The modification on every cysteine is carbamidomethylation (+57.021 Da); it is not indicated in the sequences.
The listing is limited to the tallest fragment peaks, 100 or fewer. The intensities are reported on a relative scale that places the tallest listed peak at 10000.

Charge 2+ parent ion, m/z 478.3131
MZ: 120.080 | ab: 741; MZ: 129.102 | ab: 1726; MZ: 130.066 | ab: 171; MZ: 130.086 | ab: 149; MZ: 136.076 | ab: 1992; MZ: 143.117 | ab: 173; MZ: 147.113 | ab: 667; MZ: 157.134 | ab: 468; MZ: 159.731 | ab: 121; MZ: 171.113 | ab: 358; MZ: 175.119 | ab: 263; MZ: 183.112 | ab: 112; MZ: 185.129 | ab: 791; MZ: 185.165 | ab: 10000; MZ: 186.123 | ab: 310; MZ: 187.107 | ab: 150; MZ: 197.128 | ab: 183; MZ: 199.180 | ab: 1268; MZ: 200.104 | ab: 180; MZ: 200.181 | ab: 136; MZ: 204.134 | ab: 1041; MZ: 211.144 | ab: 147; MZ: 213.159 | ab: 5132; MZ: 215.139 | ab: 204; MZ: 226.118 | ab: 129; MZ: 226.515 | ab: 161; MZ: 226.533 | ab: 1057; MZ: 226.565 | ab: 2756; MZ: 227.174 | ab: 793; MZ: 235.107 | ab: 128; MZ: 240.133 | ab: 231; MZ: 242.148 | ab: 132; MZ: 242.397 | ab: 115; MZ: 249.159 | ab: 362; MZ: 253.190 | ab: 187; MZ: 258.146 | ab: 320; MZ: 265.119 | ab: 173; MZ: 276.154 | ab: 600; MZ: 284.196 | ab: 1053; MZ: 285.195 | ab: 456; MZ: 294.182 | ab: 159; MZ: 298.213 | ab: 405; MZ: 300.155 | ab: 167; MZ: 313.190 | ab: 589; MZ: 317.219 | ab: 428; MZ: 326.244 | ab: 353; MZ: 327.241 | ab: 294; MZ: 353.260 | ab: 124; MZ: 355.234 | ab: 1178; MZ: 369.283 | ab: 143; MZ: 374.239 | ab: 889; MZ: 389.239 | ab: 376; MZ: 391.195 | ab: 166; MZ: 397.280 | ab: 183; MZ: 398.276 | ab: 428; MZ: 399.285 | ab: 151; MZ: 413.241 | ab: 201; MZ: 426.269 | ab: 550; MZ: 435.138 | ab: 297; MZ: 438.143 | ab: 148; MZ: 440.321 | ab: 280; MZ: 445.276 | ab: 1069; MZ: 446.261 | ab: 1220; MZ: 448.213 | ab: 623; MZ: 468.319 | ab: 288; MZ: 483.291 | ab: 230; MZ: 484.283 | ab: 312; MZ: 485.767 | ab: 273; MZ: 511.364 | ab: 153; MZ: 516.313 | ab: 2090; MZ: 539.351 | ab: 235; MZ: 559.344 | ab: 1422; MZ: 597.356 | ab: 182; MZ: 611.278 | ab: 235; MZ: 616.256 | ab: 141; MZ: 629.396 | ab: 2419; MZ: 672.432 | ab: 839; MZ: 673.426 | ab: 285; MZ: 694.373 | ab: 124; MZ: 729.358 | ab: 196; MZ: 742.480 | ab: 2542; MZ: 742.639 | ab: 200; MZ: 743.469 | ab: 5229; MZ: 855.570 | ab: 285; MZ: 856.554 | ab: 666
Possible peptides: {"VIAIIGLEK": 0.99}
Modified residues: none | Molecular formula: C45H82N10O12 | Calculated monoisotopic mass: 954.6114 Da | Precursor mass error: +0.3 ppm | Bonds covered: 8 of 8 | Source protein: Uncharacterized protein (Ferpe_0543, H9UAY8) | Protein positions: 25-33 | Species: Fervidobacterium pennivorans | Residues whose order the peaks leave open: none
Fragment ions: 185.17 is a2, 743.47 is y7, 213.16 is b2, 129.10 is y1-H2O, 559.34 is y5, 199.18 is int(II-CO), 446.26 is y4, 355.23 is int(AIIG), 284.20 is b3, 672.43 is y6, 227.17 is int(II), 185.13 is int(IA), 147.11 is y1, 856.55 is y8, 276.15 is y2, 157.13 is int(IA-CO), 298.21 is int(IAI), 389.24 is y3, 171.11 is int(IG), 258.15 is y2-H2O, 413.24 is int(IGLE), 397.28 is b4, 143.12 is int(IG-CO), 300.16 is int(GLE), 130.09 is y1-NH3, 369.28 is a4, 200.18 is int(II-CO) isotope
Probably co-isolated: VLILAAGLGK, 2+, precursor 477.82. Ions: 204.13 is y2, 317.22 is y3, 326.24 is b3, 374.24 is y4, 445.28 is y5, 516.31 is y6, 629.40 is y7, 742.48 is y8, 855.57 is y9

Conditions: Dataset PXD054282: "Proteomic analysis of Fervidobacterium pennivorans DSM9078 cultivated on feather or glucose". Sampled organism(s): Fervidobacterium pennivorans DSM 9078. The protease here was trypsin. Instrument of acquisition: Orbitrap Exploris 480.